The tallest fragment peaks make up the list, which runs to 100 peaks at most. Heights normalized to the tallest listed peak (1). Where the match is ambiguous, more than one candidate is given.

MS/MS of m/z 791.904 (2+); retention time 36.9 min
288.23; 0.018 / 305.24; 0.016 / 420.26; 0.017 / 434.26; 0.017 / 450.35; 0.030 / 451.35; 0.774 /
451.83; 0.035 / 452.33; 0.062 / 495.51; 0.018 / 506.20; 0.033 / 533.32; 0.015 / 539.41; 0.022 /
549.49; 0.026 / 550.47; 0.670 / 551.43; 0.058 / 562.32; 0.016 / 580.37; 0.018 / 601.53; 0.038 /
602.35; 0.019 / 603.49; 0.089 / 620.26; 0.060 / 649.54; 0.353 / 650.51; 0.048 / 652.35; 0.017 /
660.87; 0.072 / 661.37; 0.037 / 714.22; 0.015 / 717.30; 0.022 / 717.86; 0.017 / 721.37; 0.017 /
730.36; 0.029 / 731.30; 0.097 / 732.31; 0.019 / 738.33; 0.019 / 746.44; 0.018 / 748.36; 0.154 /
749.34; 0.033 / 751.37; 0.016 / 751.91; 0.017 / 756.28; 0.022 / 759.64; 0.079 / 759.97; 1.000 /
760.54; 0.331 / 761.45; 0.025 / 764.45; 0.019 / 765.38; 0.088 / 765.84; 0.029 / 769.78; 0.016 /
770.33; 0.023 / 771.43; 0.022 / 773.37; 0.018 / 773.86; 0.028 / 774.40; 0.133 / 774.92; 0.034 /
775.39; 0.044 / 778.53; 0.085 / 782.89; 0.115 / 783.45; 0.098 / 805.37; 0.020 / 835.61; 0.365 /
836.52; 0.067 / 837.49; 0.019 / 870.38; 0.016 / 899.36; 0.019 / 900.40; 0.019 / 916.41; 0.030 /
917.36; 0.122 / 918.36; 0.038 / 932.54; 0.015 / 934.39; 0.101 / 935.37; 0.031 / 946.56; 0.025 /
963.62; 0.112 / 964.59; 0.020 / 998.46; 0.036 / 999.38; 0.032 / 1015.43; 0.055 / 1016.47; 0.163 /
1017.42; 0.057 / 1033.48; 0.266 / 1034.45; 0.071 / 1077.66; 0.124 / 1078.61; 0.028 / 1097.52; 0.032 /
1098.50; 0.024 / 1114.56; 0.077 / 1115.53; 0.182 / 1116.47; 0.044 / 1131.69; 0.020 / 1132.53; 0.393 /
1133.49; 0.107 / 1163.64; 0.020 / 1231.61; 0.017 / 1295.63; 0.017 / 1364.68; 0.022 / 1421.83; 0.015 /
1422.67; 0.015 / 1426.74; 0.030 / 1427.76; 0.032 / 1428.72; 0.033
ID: DFDQNQGEVVK[+304.2071]
Estimated probability: 99%
Could also be: none in contention
PTMs: a TMTpro tag on K11
Elemental formula: C62[13C]7H108N16[15N]2O24
Theoretical neutral mass: 1581.7959 Da
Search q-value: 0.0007
Measured neutral mass: 1581.793 Da
Order not fixed by the main ion series: D1-F2
Fragment matches:
ion	m/z
y_1+	451.35
b_4+	506.20
y_7++	539.41
y_2+	550.47
y_2+ M+1	551.43
y_8++	603.49
b_5+	620.26
y_3+	649.54
y_3+ M+1	650.51
y_9++	660.87
b_6-H2O+	730.36
b_6-NH3+	731.30
b_6-NH3+ M+1	732.31
b_6+	748.36
b_6+ M+1	749.34
y_4-H2O+	760.54
y_4+	778.53
prec-H2O++	782.89
b_7+	805.37
y_5+	835.61
y_5+ M+1	836.52
b_8-H2O+	916.41
b_8-NH3+	917.36
b_8-NH3+ M+1	918.36
b_8+	934.39
b_8+ M+1	935.37
y_6-NH3+	946.56
y_6+	963.62
y_6+ M+1	964.59
b_9-H2O+	1015.43
b_9-NH3+	1016.47
b_9-NH3+ M+1	1017.42
b_9+	1033.48
b_9+ M+1	1034.45
y_7+	1077.66
y_7+ M+1	1078.61
b_10-H2O+	1114.56
b_10-NH3+	1115.53
b_10-NH3+ M+1	1116.47
b_10+	1132.53
b_10+ M+1	1133.49

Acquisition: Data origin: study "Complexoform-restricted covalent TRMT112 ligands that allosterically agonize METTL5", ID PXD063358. Source species: Homo sapiens. Sample conditions: strain: Ramos; material: cells; extract: streptavidin enrichment of probe-labelled proteins (protein-directed ABPP); method: TMT multiplex, MS3, Orbitrap; multiplexed conditions: DMSO or competitors FWG-1A, FWG-1B, FWG-2A, FWG-2B (50 µM, 3 h) followed by alkyne probes FWG-3A, FWG-3B, FWG-4A, FWG-4B (10 µM, 1 h); fraction: 03. Protease for the digest: trypsin. Precursor fragmentation: CID. Fragments were measured at unit resolution, so match them within 0.5 m/z.